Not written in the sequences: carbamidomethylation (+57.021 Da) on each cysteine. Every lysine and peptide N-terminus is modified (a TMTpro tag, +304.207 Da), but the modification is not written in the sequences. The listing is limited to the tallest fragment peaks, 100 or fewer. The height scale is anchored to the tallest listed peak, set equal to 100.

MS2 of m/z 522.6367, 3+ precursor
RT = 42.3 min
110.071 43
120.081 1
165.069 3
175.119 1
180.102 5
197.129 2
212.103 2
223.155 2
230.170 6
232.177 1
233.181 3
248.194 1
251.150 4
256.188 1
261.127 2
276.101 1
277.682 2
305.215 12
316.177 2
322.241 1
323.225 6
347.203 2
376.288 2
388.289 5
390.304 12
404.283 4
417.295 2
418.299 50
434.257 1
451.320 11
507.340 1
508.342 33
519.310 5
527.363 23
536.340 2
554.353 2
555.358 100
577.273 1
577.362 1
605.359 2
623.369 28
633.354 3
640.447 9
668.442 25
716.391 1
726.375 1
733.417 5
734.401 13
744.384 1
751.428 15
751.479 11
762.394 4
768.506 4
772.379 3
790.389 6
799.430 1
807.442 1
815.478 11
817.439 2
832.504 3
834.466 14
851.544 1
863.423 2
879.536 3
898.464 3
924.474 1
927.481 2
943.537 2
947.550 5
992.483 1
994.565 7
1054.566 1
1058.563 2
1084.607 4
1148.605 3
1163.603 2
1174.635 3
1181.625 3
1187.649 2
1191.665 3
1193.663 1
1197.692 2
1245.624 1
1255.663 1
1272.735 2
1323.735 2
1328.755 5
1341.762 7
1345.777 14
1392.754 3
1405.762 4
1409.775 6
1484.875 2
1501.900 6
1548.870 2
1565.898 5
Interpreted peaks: 451.320 is y1 | 751.428 is y4 | 898.464 is y5 | 1148.605 is y7 | 418.299 is b1 | 555.358 is b2 | 668.442 is b3 | 815.478 is b4 | 733.417 is y4-H2O | 734.401 is y4-NH3 | 834.466 is y5-CH4SO | 947.550 is y6-CH4SO | 1084.607 is y7-CH4SO | 751.479 is b4-CH4SO | 390.304 is a1 | 527.363 is a2 | 640.447 is a3 | 1565.898 is parent | 223.155 is internal-HI-CO | 251.150 is internal-HI | 261.127 is internal-IM(+15.99) | 110.071 is imm. H | 305.215 is tag ion
First choice: LHIM(+15.99)GENK
Confidence: 65%
Competing matches: LHIGM(+15.99)ENK 5%; other 30%
Neutral mass: 1564.888 Da

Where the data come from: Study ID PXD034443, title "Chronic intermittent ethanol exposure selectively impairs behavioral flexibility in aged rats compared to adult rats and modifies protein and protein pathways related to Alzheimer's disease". Species sampled: Rattus norvegicus. Sample details: material: hippocampus; time: young adult (8 weeks old at start); tmt mix: ethanol gavage and water gavage rats; fraction: 11. enzyme=trypsin. Measurements were performed with Q Exactive HF as the instrument.